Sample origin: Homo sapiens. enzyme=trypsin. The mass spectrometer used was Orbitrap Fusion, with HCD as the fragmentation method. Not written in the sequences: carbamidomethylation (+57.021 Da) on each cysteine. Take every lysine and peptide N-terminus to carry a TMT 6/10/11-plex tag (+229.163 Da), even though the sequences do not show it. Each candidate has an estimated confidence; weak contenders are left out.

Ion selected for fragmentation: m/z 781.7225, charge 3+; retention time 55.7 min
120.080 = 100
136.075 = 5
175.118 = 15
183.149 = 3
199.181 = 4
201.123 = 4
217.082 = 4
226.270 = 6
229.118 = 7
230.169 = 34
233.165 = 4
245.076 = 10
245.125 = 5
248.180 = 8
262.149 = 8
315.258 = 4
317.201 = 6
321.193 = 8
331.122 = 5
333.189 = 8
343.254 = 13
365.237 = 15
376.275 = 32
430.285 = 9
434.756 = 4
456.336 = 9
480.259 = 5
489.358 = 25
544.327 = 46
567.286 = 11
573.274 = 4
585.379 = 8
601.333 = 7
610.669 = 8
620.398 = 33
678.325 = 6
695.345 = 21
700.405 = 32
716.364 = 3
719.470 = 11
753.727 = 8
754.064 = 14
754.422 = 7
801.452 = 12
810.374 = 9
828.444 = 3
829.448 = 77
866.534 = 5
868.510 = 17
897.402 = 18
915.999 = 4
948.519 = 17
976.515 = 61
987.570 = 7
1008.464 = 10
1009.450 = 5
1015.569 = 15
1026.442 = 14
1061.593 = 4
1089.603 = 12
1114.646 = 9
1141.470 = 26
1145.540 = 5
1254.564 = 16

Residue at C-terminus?
Arginine (R).

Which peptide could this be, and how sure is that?
LIEDEFIIDESDQSFASR
Assignment confidence: 99%

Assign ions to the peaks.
{"120.080": "imm. F", "175.118": "y1", "201.123": "internal-ID-CO", "217.082": "internal-ES", "229.118": "internal-ID", "230.169": "whole tag", "245.076": "internal-ED", "245.125": "y2-NH3", "262.149": "y2", "315.258": "a1", "331.122": "internal-SDQ", "333.189": "y3", "343.254": "b1", "456.336": "b2", "480.259": "y4", "567.286": "y5", "585.379": "b3", "678.325": "y6-NH3", "695.345": "y6", "700.405": "b4", "801.452": "a5", "810.374": "y7", "829.448": "b5", "897.402": "y8", "948.519": "a6", "976.515": "b6", "1026.442": "y9", "1089.603": "b7", "1141.470": "y10", "1254.564": "y11"}

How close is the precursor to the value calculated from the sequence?
We calculate m/z 781.7233, so the error is -1.0 ppm.

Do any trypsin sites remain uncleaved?
Missed sites: 0.

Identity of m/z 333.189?
The ion y3 accounts for m/z 333.189: the last 3 residues (ASR), charge 1+.

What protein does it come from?
Centromere protein C (CENPC, Q03188), residues 298 to 315.